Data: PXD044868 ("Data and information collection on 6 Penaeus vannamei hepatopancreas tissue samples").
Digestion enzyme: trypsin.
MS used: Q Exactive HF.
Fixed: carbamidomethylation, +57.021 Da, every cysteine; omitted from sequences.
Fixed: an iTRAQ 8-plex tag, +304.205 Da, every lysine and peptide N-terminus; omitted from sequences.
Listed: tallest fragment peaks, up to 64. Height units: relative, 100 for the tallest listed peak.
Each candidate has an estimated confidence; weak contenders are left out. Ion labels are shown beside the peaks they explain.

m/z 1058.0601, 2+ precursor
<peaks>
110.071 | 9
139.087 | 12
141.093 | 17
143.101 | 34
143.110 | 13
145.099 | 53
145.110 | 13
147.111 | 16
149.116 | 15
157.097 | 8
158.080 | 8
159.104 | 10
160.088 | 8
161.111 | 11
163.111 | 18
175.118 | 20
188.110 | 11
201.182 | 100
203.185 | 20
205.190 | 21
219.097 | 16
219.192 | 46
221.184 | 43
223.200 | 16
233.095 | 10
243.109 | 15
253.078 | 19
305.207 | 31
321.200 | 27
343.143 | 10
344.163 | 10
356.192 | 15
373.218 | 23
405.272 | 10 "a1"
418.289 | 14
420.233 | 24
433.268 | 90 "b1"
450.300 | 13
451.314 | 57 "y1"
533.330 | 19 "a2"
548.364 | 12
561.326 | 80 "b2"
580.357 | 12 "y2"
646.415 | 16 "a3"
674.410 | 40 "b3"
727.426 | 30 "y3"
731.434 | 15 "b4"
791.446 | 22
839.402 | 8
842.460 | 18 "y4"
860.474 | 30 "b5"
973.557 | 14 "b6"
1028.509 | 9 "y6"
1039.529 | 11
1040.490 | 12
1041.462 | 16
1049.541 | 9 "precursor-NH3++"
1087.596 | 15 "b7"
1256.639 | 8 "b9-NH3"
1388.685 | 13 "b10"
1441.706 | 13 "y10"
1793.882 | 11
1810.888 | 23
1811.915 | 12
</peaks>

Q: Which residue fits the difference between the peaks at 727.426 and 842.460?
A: The difference is 115.034, which corresponds to aspartate (D), residue mass 115.027.

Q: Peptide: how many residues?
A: Length: 13 residues.

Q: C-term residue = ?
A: That is lysine (K).

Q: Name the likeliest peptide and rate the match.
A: QQIGELNADDFEK
ID confidence: 99%

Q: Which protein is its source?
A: mitogen-activated protein kinase kinase (C7M84_022853, A0A3R7ND40), residues 76 to 88; it is shared, with other genes numbering 1.

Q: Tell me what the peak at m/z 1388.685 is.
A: The ion at m/z 1388.685 is b10, corresponding to the first 10 residues (QQIGELNADD), charge 1+.

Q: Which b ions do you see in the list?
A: b1, b2, b3, b4, b5, b6, b7 and b10.